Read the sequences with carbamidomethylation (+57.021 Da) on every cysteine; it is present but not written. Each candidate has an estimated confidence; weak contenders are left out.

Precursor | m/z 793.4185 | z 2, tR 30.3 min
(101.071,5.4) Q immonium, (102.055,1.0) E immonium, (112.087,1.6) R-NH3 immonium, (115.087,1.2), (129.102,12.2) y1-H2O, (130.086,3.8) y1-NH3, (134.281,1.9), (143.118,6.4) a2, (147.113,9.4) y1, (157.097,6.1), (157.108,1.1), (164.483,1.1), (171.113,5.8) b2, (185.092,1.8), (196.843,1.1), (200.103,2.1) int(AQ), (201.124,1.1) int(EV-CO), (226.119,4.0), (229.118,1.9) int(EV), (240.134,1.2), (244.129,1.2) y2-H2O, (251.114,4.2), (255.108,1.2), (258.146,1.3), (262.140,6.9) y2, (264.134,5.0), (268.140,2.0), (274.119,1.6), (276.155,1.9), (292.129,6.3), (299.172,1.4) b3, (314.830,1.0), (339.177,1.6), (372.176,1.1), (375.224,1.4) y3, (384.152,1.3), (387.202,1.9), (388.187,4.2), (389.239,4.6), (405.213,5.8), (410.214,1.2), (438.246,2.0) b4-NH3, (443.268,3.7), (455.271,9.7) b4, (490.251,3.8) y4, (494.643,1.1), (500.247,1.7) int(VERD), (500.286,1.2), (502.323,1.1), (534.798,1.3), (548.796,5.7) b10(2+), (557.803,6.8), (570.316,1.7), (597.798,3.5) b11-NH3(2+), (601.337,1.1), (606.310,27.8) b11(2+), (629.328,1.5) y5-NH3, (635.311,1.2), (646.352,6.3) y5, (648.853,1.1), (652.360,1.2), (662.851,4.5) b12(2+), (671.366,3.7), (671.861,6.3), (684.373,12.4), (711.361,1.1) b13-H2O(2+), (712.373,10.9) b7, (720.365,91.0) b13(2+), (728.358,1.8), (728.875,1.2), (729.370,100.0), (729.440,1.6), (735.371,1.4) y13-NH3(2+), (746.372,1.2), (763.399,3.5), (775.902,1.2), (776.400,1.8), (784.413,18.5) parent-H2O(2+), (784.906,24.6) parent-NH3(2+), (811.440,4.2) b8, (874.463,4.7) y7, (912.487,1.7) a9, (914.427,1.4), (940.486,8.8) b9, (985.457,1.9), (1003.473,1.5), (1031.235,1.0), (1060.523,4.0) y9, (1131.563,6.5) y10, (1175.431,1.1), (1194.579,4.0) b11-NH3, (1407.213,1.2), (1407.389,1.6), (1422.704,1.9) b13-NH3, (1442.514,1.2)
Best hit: VAQRAGEVERDLDK [0.99]
PTMs: none
Molecular formula: C65H112N22O24
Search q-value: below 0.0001
Protein match: Plectin (Plec, Q9QXS1)
Residues: 579-592
Taxon: Mus musculus
Precursor neutral mass: 1584.822 Da
Stretches of unproven order: V1-A2, G6-E7

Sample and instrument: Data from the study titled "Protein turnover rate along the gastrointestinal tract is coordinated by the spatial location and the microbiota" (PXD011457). Sample species: Mus musculus. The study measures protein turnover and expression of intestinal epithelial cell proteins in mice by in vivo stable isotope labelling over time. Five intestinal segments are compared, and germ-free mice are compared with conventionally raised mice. The sample: fraction: SAX fraction pH 11. Digestion was done with trypsin. Which fragmentation method? HCD.